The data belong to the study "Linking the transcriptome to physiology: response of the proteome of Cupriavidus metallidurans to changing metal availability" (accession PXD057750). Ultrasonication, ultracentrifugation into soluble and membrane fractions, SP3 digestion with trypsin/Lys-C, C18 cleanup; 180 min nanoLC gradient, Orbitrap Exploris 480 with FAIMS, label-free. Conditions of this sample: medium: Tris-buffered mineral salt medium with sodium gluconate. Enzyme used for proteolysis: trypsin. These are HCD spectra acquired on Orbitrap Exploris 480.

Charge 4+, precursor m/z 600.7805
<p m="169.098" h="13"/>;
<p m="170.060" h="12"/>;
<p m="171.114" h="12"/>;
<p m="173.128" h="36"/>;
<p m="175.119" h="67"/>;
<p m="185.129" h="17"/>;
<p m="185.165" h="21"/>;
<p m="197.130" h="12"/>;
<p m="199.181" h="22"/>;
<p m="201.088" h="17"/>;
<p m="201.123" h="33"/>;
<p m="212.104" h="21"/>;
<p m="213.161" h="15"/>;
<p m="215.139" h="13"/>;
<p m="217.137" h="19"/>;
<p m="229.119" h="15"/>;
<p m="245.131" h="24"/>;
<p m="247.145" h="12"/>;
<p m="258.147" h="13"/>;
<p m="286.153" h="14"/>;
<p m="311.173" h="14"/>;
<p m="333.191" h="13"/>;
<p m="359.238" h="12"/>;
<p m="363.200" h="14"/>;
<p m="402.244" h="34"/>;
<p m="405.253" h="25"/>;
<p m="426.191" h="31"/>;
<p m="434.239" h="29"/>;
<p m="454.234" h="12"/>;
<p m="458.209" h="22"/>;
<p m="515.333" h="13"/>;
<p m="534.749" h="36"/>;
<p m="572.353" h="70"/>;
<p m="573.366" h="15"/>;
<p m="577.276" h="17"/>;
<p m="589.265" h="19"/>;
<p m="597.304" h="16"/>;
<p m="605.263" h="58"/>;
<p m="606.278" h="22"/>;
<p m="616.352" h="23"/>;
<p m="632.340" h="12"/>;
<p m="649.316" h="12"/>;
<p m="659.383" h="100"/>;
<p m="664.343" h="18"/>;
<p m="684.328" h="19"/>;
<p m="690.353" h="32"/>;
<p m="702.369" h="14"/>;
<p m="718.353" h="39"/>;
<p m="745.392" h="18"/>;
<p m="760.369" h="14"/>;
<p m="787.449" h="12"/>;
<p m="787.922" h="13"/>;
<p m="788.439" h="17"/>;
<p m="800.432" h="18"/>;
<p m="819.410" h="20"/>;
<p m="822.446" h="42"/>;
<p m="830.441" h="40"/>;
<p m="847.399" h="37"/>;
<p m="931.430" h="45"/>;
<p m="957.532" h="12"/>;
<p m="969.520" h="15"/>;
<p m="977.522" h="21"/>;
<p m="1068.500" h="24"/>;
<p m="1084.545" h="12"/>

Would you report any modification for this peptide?
None.

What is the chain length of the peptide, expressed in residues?
Number of residues: 20.

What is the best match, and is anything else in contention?
1. DRGEFLEWAEVHGNYYATSR 99%

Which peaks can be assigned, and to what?
y1 175.119 | y3 363.200 | y4 434.239 | b4 458.209 | y9^2+ 534.749 | a5 577.276 | y5 597.304 | b5 605.263 | y12^2+ 684.328 | b6 718.353 | y6 760.369 | a7 819.410 | b7 847.399 | y8 931.430 | y9 1068.500

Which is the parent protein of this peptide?
Guanylate kinase (gmk, Q1LQ34), residues 76 to 95.

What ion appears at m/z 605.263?
m/z 605.263 represents b5, namely the first 5 residues (DRGEF), charge 1+.

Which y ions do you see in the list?
y1, y3, y4, y5, y6, y8, y9 and y12.